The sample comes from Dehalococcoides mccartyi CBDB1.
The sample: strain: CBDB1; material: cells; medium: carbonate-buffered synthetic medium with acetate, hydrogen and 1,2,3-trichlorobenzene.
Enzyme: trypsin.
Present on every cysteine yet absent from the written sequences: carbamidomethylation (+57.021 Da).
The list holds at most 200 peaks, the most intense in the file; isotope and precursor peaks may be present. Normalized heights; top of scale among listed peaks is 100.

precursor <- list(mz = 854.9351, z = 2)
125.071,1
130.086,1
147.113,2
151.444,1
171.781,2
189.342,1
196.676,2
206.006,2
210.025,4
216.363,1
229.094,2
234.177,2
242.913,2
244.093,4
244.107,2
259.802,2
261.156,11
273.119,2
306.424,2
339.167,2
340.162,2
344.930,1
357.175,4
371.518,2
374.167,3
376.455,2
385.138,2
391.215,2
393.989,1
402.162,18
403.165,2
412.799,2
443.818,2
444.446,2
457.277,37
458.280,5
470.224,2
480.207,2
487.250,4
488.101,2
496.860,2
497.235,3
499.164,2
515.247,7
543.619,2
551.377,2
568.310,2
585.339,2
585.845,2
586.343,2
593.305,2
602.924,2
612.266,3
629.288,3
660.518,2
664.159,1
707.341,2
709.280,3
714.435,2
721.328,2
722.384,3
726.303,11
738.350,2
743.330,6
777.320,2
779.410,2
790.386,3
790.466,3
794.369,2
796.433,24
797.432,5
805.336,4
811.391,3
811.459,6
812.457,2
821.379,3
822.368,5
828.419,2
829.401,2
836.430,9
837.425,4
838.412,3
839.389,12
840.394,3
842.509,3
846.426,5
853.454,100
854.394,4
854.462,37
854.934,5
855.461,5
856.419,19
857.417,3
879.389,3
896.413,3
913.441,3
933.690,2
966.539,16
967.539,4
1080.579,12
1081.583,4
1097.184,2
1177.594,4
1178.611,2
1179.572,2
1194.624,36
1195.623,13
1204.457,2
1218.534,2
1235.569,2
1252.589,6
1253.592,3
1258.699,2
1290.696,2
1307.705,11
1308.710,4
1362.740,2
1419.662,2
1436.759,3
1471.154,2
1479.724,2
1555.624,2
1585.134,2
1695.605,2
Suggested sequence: ASNEINNIGPNQPVNK, possible, 50%; ASNEINNLGPNQPVNK, possible, 50%
What each peak is, assuming the first: 130.086 -> y1-NH3, 147.113 -> y1, 229.094 -> internal-NN, 244.093 -> internal-NE, 261.156 -> y2, 273.119 -> b3, 339.167 -> internal-NEI-H2O, 340.162 -> internal-PNQ, 357.175 -> internal-NEI, 374.167 -> a4, 385.138 -> b4-NH3, 402.162 -> b4, 403.165 -> b4 iso1, 457.277 -> y4, 458.280 -> y4 iso1, 487.250 -> a5, 497.235 -> b5-H2O, 515.247 -> b5, 568.310 -> y5-NH3, 585.339 -> y5, 612.266 -> b6-NH3, 629.288 -> b6, 726.303 -> b7-NH3, 743.330 -> b7, 779.410 -> y7-NH3, 796.433 -> y7, 797.432 -> y7 iso1, 836.430 -> y8-NH3, 838.412 -> b8-H2O, 839.389 -> b8-NH3, 840.394 -> b8-NH3 iso1, 846.426 -> precursor-NH3^2, 854.934 -> precursor^2, 896.413 -> b9-NH3, 913.441 -> b9, 966.539 -> y9, 967.539 -> y9 iso1, 1080.579 -> y10, 1081.583 -> y10 iso1, 1177.594 -> y11-NH3, 1194.624 -> y11, 1195.623 -> y11 iso1, 1235.569 -> b12-NH3, 1252.589 -> b12, 1253.592 -> b12 iso1, 1307.705 -> y12, 1308.710 -> y12 iso1, 1436.759 -> y13